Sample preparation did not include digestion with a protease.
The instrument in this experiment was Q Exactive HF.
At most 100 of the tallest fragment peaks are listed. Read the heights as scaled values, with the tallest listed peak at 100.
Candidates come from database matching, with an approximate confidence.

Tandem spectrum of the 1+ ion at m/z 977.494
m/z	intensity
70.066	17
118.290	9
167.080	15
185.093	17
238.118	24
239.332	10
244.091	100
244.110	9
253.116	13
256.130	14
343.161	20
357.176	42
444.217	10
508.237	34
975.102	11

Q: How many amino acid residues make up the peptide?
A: Residues: 9.

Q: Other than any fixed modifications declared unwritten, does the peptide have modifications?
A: Nope.

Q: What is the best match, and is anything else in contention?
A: DQILPSASF (prob. 98%)

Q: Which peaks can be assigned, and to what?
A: 253.116 y2, 508.237 y5, 244.091 b2, 357.176 b3, 167.080 int(PS-H2O), 185.093 int(PS), 238.118 int(PSA-H2O), 256.130 int(PSA), 343.161 int(PSAS), 70.066 imm P

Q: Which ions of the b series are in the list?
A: b2 and b3.

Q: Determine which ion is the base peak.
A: For m/z 244.091, the assignment is b2: the first 2 residues (DQ), charge 1+.

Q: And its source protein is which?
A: CCR4-NOT transcription complex subunit 6-like (CNOT6L, Q96LI5), residues 181 to 189.

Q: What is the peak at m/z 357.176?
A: The peak at m/z 357.176 is b3: the first 3 residues (DQI), charge 1+.